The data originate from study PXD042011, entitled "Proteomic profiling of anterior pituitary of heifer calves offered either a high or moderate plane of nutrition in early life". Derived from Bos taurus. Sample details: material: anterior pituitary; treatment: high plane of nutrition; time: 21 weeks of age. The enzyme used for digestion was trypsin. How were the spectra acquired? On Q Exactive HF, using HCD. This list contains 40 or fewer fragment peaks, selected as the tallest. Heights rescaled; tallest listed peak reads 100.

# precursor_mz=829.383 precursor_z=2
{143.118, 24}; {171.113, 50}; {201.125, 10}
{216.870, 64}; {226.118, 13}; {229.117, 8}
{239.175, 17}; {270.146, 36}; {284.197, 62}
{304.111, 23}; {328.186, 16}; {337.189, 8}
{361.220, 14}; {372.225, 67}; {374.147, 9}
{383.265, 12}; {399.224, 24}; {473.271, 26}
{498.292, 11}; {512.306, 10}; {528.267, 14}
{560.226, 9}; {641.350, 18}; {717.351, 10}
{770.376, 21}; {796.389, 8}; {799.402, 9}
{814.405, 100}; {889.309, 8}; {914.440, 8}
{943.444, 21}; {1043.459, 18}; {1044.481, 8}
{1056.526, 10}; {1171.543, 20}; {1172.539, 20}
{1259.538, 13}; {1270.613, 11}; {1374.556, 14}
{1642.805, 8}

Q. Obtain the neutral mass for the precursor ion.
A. The neutral mass is 1656.751 Da, from (m/z − 1.00728) × 2.

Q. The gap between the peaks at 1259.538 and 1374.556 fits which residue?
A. The difference is 115.018, which corresponds to aspartate (D), residue mass 115.027.

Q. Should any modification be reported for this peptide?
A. No, there is none to report.

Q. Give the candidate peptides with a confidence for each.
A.
* LGLDSEEDYYTPQK (confidence 99%)

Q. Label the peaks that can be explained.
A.
143.12  a2
171.11  b2
284.20  b3
372.23  y3
399.22  b4
473.27  y4
799.40  y6
1043.46  y8
1259.54  y10
1374.56  y11

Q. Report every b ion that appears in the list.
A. b2, b3 and b4.

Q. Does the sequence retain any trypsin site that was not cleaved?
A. It has none.

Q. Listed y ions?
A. y3, y4, y6, y8, y10 and y11.